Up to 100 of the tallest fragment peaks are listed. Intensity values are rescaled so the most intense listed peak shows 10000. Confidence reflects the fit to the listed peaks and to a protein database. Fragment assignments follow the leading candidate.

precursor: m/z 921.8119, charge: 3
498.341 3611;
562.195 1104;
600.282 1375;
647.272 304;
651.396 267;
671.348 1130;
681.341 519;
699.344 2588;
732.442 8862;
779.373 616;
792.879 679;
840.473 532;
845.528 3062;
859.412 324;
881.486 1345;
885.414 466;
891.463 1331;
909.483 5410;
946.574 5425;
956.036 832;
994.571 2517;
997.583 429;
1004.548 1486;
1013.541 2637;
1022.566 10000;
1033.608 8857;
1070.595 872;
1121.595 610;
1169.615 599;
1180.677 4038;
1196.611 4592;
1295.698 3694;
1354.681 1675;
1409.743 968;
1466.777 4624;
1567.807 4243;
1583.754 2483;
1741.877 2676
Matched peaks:
498.341,y4
732.442,y6
845.528,y7
946.574,y8
1033.608,y9
1180.677,y10
1295.698,y11
1409.743,y12
1466.777,y13
1567.807,y14
1741.877,y15
699.344,b6
909.483,b8
1022.566,b9
1196.611,b10
1354.681,b12
1583.754,b14
779.373,b7-NH3
891.463,b8-H2O
1004.548,b9-H2O
671.348,a6
881.486,a8
994.571,a9
First choice: EENARVPIIC[+71.0371]TGNDFSTLYAPLIR
Est. probability: 0.90
Chemical formula: C122H195N33O38S; Calculated monoisotopic mass: 2762.4062 Da; Bonds covered: 13 of 23; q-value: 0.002; Residues whose order the peaks leave open: E1-V6, P7-I8, Y19-A20, P21-R24

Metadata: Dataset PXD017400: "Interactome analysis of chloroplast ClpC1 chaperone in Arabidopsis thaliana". Organism: Arabidopsis thaliana. Experimental condition: material: rosette leaf, StrepTactin affinity eluate. Protein cleavage by trypsin. MS instrument: Q Exactive.